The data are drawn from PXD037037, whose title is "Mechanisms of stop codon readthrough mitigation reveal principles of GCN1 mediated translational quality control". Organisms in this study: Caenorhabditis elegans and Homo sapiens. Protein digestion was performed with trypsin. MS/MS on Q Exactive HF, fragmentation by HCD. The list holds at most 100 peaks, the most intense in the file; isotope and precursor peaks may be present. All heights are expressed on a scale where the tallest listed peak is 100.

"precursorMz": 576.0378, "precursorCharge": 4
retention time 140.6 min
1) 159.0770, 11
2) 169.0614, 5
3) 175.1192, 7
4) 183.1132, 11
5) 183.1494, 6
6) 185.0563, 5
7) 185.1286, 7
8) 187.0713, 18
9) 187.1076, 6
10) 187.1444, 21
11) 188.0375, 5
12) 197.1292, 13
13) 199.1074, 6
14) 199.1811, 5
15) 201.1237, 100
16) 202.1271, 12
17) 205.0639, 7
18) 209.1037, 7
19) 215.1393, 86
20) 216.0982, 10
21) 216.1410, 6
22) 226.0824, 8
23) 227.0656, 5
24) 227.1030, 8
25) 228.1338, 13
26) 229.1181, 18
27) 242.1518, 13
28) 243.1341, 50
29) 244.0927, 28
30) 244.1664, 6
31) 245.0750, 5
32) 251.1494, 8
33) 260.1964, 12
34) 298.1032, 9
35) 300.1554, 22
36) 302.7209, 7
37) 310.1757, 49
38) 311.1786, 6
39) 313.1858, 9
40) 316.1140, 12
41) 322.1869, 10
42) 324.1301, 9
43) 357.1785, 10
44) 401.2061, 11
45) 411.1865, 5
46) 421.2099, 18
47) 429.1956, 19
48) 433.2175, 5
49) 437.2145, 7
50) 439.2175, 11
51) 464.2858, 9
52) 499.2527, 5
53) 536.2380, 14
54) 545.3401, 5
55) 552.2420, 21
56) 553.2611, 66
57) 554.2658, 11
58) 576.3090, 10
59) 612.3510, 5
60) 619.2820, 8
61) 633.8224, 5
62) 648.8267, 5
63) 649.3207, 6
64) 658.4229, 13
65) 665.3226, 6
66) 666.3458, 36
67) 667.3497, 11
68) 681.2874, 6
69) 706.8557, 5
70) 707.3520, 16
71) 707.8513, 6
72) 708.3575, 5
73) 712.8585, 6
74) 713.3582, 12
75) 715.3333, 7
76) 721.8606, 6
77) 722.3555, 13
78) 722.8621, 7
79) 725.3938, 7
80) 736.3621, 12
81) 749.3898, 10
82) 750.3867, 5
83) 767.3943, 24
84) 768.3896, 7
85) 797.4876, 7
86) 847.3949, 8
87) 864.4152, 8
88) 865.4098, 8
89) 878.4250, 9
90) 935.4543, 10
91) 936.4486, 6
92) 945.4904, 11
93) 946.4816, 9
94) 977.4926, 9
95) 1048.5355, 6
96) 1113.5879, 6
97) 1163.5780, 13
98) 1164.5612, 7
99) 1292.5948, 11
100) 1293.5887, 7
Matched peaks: 310.1757 is y2 +YK | 439.2175 is y3 +E | 553.2611 is y4 +N | 666.3458 is y5 +L | 767.3943 is y6 +T | 243.1341 is b2 +LE | 300.1554 is b3 +G | 429.1956 is b4 +E | 421.2099 is y3-H2O | 536.2380 is y4-NH3 | 649.3207 is y5-NH3 | 749.3898 is y6-H2O | 878.4250 is y7-H2O | 1292.5948 is y11-H2O | 715.3333 is y12-H2O++ | 411.1865 is b4-H2O | 215.1393 is a2 | 298.1032 is int EGE-H2O | 313.1858 is int IQA | 316.1140 is int EGE | 322.1869 is int AIH | 324.1301 is int HAD | 357.1785 is int LNE | 437.2145 is int IHAD | 216.1410 is a2 isotope | 311.1786 is y2 isotope | 554.2658 is y4 isotope | 667.3497 is y5 isotope | 750.3867 is y6-H2O isotope | 1293.5887 is y11-H2O isotope
Best match: LEGEIQAIHADLDETLNEYK - 99%
Modifications: none | Monoisotopic mass: 2300.1172 Da | Precursor mass error: +2.1 ppm | Explained intensity: 44% | Bonds covered: 8 of 19 | Source protein: Myosin-4 (unc-54, P02566) | Position in protein: 1739-1758 | Protein's organism: Caenorhabditis elegans | Order not fixed by the main ion series: L1-E2, I5-E14, Y19-K20